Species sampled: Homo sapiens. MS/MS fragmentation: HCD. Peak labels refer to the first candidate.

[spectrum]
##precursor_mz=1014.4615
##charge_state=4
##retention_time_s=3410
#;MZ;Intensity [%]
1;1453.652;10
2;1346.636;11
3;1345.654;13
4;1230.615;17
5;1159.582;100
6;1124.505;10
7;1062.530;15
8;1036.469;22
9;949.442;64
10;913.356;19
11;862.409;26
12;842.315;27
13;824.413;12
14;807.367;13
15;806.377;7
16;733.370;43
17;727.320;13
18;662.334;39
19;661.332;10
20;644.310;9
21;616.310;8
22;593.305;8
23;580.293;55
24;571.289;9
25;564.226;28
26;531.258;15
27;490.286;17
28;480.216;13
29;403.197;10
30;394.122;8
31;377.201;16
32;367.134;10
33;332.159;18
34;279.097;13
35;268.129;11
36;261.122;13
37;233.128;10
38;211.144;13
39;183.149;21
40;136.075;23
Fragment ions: y3 = 377.201, y4 = 490.286, y6 = 662.334, y7 = 733.370, y8 = 862.409, y9 = 949.442, y10 = 1062.530, y11 = 1159.582, y11(2+) = 580.293, y12 = 1230.615, y13 = 1345.654, y19(2+) = 1036.469, b7 = 661.332, b10 = 1124.505, b14 = 1453.652, y11-H2O(2+) = 571.289, b7-NH3 = 644.310, b8-H2O = 806.377, b8-NH3 = 807.367, int. PL-CO = 183.149, int. PL = 211.144, int. PY-CO = 233.128, int. PY = 261.122, int. YD = 279.097, int. PYA = 332.159, int. DYD = 394.122, int. PYAA = 403.197, int. PYAAQ = 531.258, int. PTSYD = 564.226, imm Y = 136.075
Suggested sequence: IGGTNFAYWNGANSPYAAQPTSYDYDAPLSEAGDLTEK [0.90]
Mass error: -0.3 ppm; Share of listed intensity explained: 83%; Protein match: Beta-galactosidase (GLB1, P16278); Taxon: Homo sapiens; Order not shown by the fragments: I1-A7, Y8-N10, G11-S14, P15-Q19, P20-Y25, G33-D34, T36-K38